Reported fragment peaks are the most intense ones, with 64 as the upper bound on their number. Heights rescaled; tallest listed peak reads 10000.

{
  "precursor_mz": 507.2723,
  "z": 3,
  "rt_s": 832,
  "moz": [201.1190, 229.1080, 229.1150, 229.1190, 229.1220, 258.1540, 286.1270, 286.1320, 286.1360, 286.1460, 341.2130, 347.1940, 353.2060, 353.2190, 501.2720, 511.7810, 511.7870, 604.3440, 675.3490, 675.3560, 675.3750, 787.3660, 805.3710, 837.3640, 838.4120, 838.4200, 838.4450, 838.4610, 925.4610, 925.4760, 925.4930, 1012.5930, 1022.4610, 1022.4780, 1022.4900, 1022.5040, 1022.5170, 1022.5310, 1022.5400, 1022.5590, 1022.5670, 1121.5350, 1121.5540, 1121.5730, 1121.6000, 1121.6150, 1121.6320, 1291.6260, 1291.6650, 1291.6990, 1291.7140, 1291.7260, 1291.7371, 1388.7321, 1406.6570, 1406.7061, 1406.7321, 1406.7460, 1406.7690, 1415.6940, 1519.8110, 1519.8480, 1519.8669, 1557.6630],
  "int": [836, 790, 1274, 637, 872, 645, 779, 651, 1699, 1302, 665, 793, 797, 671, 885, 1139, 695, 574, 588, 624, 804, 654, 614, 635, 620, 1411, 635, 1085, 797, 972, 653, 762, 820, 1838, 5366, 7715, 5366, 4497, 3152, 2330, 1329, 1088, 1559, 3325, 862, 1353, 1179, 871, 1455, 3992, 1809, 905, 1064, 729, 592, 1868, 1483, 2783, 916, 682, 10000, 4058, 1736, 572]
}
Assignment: LDGLVPSYAEKEAK
Posterior probability: 99%
Modified residues: none
Calculated monoisotopic mass: 1518.7930 Da
Precursor error: +1.4 ppm
Bonds covered: 10 of 13
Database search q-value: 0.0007
From protein: Anthrax toxin receptor 2 (ANTXR2, P58335)
Protein positions: 151-164
Organism: Homo sapiens
Precursor neutral mass: 1518.795 Da
Peak annotations: 347.19: y3 | 604.34: y5 | 675.38: y6 | 838.42: y7 | 925.46: y8 | 1022.52: y9 | 511.78: y9^2 | 1121.57: y10 | 1291.70: y12 | 1406.71: y13 | 229.12: b2 | 286.14: b3 | 1388.73: y13-H2O | 201.12: a2 | 258.15: a3 | 501.27: parent-H2O^3 | 1519.81: parent

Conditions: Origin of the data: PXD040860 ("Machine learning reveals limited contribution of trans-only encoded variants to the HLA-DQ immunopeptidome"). Species sampled: Homo sapiens. HLA-DQ affinity purification with SPVL3 antibody from cell pellets, acid elution, offline C18 RP-HPLC fractionation at pH 2 (2-min fractions), with iRT peptides added; nanoLC C18 gradient, TripleTOF 5600, positive mode IDA with CID. Recorded for this sample: run type: fraction series; strain: IHW09031; material: HLA-homozygous B lymphoblastoid cells; medium: RPMI with 15% fetal bovine serum and sodium pyruvate; extract: HLA-DQ-bound peptides (SPVL3 antibody affinity eluate); fraction: RP-HPLC fraction 19. Undigested sample; no protease applied. Instrument for these spectra: TripleTOF 5600.